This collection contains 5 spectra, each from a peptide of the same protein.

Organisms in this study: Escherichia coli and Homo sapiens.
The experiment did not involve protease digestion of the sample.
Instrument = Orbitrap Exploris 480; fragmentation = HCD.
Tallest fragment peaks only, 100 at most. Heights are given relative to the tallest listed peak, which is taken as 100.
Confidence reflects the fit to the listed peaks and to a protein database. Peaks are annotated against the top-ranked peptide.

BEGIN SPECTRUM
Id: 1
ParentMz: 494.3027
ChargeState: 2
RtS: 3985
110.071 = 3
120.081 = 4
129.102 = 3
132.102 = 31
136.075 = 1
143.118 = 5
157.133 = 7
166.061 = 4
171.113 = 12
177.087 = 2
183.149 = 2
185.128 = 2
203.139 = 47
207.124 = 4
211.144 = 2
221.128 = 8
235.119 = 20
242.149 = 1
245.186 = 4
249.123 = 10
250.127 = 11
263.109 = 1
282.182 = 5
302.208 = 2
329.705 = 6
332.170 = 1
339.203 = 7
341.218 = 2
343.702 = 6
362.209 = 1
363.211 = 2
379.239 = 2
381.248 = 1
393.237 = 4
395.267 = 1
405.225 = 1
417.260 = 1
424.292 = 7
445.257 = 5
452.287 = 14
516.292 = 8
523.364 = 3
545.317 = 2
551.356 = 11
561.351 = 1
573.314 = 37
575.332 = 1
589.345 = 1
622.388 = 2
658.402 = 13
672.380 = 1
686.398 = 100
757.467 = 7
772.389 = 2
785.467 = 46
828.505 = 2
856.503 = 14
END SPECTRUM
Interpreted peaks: 132.10 = y1 | 203.14 = y2 | 302.21 = y3 | 235.12 = b2 | 332.17 = b3 | 445.26 = b4 | 516.29 = b5 | 573.31 = b6 | 686.40 = b7 | 343.70 = b7(2+) | 785.47 = b8 | 393.24 = b8(2+) | 856.50 = b9 | 185.13 = y2-H2O | 207.12 = a2 | 417.26 = a4 | 545.32 = a6 | 658.40 = a7 | 757.47 = a8 | 828.51 = a9 | 143.12 = int(GI-CO) | 171.11 = int(GI) | 183.15 = int(PL-CO) | 211.14 = int(PL) | 242.15 = int(LAG) | 282.18 = int(PLA) | 339.20 = int(PLAG) | 341.22 = int(AGIV) | 452.29 = int(PLAGI) | 551.36 = int(PLAGIV) | 110.07 = immonium H
Top hit: PHPLAGIVAL
Probability: 99%

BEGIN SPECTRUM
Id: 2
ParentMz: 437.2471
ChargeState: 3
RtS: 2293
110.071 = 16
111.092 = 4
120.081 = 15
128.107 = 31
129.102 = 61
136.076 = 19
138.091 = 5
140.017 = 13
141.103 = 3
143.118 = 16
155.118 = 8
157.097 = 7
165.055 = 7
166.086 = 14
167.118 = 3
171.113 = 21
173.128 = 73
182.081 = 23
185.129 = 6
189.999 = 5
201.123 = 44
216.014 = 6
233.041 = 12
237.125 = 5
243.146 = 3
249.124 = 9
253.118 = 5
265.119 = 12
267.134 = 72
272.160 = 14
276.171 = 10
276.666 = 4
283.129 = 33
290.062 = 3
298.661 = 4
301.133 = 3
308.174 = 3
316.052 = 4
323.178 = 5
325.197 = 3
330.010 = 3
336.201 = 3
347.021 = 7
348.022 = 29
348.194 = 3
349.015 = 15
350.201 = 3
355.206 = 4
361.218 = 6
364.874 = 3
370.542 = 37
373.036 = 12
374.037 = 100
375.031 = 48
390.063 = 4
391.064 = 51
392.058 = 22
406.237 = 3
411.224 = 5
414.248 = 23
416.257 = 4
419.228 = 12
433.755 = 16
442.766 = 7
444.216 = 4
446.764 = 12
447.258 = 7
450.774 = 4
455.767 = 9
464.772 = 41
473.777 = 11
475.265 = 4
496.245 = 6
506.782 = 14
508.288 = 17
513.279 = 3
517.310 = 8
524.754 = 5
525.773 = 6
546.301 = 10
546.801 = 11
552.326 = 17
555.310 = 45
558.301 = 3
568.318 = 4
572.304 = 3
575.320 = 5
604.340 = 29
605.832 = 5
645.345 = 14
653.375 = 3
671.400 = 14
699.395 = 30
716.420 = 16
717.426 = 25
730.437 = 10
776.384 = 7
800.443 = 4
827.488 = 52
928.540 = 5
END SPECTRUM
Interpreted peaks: 182.08 = y1 | 283.13 = y2 | 411.22 = y3 | 506.78 = y8(2+) | 555.31 = y9(2+) | 370.54 = y9(3+) | 605.83 = y10(2+) | 201.12 = b2 | 265.12 = y2-H2O | 546.30 = y9-H2O(2+) | 546.80 = y9-NH3(2+) | 508.29 = b5-NH3 | 173.13 = a2 | 325.20 = int(PAR) | 552.33 = int(PARVQ) | 699.40 = int(PARVQF) | 120.08 = immonium F | 136.08 = immonium Y
Top hit: VTPARVQFKTY
Probability: 99%

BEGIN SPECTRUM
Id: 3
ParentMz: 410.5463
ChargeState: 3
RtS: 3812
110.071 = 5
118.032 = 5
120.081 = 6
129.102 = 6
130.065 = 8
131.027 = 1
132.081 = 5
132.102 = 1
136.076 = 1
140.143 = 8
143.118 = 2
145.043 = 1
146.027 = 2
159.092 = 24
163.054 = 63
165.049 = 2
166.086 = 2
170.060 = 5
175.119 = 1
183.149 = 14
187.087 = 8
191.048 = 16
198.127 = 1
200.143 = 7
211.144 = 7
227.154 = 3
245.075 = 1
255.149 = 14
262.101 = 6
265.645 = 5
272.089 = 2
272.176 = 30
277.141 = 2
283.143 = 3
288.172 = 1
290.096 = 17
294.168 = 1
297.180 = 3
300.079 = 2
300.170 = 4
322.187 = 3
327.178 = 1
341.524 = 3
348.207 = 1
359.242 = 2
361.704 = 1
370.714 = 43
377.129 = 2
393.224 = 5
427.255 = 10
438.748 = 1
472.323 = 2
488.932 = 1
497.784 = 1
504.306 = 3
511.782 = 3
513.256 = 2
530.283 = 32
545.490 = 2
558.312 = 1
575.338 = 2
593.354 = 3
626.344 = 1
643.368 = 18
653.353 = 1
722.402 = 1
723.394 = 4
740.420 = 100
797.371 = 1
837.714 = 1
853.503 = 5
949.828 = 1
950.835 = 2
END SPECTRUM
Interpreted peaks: 166.09 = y1 | 393.22 = y3 | 530.28 = y4 | 265.65 = y4(2+) | 643.37 = y5 | 322.19 = y5(2+) | 740.42 = y6 | 370.71 = y6(2+) | 853.50 = y7 | 427.26 = y7(2+) | 191.05 = b2 | 377.13 = b3 | 513.26 = y4-NH3 | 626.34 = y5-NH3 | 723.39 = y6-NH3 | 511.78 = y8-NH3(2+) | 163.05 = a2 | 183.15 = int(LP-CO) | 211.14 = int(LP) | 262.10 = int(CW-CO) | 272.18 = int(WL-CO) | 290.10 = int(CW) | 294.17 = int(HR) | 300.17 = int(WL) | 504.31 = int(PLHR) | 575.34 = int(PLHRA) | 110.07 = immonium H | 120.08 = immonium F | 159.09 = immonium W
Top hit: SCWLPLHRAF
Probability: 99%

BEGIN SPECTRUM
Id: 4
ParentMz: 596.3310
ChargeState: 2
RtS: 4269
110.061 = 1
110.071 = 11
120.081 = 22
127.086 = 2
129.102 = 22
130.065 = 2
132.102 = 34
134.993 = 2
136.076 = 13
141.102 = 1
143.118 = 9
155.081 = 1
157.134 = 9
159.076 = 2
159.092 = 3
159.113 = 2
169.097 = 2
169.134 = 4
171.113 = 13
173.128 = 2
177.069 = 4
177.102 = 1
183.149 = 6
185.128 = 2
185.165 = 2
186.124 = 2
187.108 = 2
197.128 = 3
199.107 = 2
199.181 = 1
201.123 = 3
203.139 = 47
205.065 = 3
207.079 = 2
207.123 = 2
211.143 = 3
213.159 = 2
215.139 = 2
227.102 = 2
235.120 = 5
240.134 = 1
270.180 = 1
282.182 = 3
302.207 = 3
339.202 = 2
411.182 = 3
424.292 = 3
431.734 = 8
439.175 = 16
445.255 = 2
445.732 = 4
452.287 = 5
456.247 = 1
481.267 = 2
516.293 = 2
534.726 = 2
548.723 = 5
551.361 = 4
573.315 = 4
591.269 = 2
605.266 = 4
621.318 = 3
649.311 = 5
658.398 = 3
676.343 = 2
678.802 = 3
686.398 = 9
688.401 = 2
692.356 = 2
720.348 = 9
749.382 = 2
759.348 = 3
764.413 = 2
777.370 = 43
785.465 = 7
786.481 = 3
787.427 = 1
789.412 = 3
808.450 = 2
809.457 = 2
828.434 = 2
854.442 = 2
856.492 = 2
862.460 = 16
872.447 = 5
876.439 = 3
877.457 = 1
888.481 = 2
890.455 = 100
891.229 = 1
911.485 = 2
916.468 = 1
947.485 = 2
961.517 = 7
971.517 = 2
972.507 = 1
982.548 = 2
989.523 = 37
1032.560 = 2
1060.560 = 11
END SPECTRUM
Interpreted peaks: 132.10 = y1 | 203.14 = y2 | 302.21 = y3 | 205.07 = b2 | 439.18 = b4 | 649.31 = b6 | 720.35 = b7 | 777.37 = b8 | 890.46 = b9 | 445.73 = b9(2+) | 989.52 = b10 | 1060.56 = b11 | 185.13 = y2-H2O | 872.45 = b9-H2O | 971.52 = b10-H2O | 177.07 = a2 | 411.18 = a4 | 621.32 = a6 | 692.36 = a7 | 862.46 = a9 | 1032.56 = a11 | 143.12 = int(GI-CO) | 171.11 = int(GI) | 183.15 = int(PL-CO) | 185.17 = int(IV-CO) | 207.12 = int(PH-CO) | 211.14 = int(PL) | 213.16 = int(IV) | 235.12 = int(PH) | 270.18 = int(GIV) | 282.18 = int(PLA) | 339.20 = int(PLAG) | 445.26 = int(PHPL) | 452.29 = int(PLAGI) | 516.29 = int(PHPLA) | 573.32 = int(PHPLAG) | 110.07 = immonium H
Top hit: TCPHPLAGIVAL
Probability: 99%

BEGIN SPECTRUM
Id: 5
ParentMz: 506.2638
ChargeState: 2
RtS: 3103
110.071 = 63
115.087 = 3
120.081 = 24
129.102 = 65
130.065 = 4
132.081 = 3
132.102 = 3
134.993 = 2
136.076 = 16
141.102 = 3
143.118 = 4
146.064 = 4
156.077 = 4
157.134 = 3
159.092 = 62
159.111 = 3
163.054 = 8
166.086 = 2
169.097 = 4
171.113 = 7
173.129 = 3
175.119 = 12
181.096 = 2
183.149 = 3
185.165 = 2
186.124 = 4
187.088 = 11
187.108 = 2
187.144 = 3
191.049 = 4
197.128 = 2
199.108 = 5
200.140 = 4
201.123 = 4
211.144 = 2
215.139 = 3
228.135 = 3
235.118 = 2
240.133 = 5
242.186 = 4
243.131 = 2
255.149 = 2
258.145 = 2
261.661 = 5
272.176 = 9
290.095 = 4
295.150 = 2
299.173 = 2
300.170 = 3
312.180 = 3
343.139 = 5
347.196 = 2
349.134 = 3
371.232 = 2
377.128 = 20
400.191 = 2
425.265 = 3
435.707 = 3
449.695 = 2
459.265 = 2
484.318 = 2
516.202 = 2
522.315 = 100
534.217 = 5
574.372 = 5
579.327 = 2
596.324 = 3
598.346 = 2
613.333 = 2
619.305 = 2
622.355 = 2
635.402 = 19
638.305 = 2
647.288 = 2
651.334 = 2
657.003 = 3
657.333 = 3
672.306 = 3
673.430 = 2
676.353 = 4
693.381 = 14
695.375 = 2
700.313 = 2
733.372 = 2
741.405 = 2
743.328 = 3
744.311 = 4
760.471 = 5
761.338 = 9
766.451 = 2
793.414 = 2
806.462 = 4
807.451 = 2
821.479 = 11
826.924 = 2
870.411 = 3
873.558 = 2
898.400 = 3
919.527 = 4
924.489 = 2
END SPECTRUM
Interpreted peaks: 175.12 = y1 | 312.18 = y2 | 425.27 = y3 | 522.32 = y4 | 261.66 = y4(2+) | 635.40 = y5 | 821.48 = y6 | 924.49 = y7 | 191.05 = b2 | 377.13 = b3 | 295.15 = y2-NH3 | 163.05 = a2 | 349.13 = a3 | 183.15 = int(LP-CO) | 211.14 = int(LP) | 272.18 = int(WL-CO) | 290.10 = int(CW) | 300.17 = int(WL) | 110.07 = immonium H | 159.09 = immonium W
Top hit: SCWLPLHR
Probability: 99%

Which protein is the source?
Acyl-protein thioesterase 2 (LYPLA2, O95372, Homo sapiens).

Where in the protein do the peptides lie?
TCPHPLAGIVAL (134-145), PHPLAGIVAL (136-145), SCWLPLHR (146-153), SCWLPLHRAF (146-155), VTPARVQFKTY (195-205).

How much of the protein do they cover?
covered=33; length=231 residues; coverage=14%